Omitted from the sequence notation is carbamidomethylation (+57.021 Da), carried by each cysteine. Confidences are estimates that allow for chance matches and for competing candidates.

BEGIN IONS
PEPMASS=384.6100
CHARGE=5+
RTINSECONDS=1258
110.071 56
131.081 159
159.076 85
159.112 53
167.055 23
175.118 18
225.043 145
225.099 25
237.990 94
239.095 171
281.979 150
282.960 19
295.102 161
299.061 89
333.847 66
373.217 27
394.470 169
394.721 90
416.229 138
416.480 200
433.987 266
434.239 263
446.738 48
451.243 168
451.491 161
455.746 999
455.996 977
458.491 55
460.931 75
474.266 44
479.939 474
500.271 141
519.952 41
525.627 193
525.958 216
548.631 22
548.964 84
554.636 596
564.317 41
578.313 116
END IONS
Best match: VSASHGPRKPSASQRPTR [highly likely]
Calculated monoisotopic mass: 1918.0245 Da; Precursor mass error: -5.7 ppm; Matched intensity: 30%; Bonds covered: 10 of 17; Protein match: Zinc finger CCCH domain-containing protein 3 (ZC3H3, Q8IXZ2); Protein positions: 824-841; Organism: Homo sapiens; Precursor neutral mass: 1918.014 Da
What each peak is:
110.071,Imm-H
159.112,a2
175.118,y1
333.847,y9³⁺
373.217,y3
460.931,y12³⁺
479.939,y13³⁺
500.271,y9²⁺
525.627,y14³⁺
525.958,y14³⁺ iso1
548.631,b16³⁺
554.636,y15³⁺
564.317,y10²⁺
578.313,y16³⁺

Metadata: The analysed material came from Homo sapiens. The protease used was trypsin. Fragmentation was done with HCD.